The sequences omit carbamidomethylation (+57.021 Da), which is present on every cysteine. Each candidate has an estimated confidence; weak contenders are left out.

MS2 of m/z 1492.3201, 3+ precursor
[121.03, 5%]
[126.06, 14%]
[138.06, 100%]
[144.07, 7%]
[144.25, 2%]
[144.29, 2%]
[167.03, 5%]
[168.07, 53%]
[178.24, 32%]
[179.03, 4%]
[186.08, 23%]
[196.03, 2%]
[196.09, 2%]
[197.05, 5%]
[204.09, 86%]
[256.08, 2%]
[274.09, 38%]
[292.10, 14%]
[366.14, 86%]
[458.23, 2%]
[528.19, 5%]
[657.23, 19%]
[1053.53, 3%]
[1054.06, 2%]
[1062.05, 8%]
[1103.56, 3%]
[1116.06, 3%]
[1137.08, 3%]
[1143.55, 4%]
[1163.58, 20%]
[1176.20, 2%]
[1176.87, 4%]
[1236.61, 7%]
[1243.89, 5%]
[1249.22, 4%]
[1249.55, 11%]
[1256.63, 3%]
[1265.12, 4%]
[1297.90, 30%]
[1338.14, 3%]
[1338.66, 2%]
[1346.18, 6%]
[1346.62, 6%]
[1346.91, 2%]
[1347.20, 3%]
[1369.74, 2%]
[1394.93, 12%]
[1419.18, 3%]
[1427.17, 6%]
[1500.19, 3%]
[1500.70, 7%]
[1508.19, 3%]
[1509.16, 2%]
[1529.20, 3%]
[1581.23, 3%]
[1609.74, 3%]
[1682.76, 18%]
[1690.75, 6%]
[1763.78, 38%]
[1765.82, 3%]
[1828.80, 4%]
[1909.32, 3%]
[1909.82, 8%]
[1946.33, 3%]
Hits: {"VDKDLQSLEDILHQVEN[Glycan:HexNAc4Hex5Fuc1NeuAc2]K picked at isotope +1": "90%"}
PTMs: an N-glycan of composition HexNAc4Hex5Fuc1NeuAc2 on N17; Calculated mass: 4472.9210 Da; Backbone bonds with an ion: 4 of 17; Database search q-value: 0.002; Species: Homo sapiens; Precursor neutral mass: 4473.938 Da (M+1 peak); Residues the ladder does not order: V1-D4, L5-D10, H13-K18
Assignments: 458.23 (b(4)); 1143.55 (b(10)); 1256.63 (b(11)); 1369.74 (b(12)); 138.06 (HexNAc fragment); 144.07 (HexNAc fragment); 168.07 (HexNAc-2H2O); 186.08 (HexNAc-H2O); 204.09 (HexNAc); 274.09 (NeuAc-H2O); 292.10 (NeuAc); 366.14 (HexHexNAc); 528.19 (Hex2HexNAc); 657.23 (HexHexNAcNeuAc); 1062.05 (Y0^2); 1163.58 (Y1^2); 1236.61 (Y1+Fuc^2); 1265.12 (Y2^2); 1338.14 (Y2+Fuc^2); 1346.18 (Y3^2); 1427.17 (Y4^2); 1508.19 (Y5^2)

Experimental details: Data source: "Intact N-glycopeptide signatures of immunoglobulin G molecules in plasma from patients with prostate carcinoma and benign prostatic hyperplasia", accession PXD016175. The sample comes from Homo sapiens. Sample conditions: material: blood plasma, purified IgG; clinical group: benign prostatic hyperplasia; extract: HILIC N-glycopeptide enrichment. The protease here was trypsin. Precursors were fragmented using HCD; instrument: Orbitrap Fusion Lumos.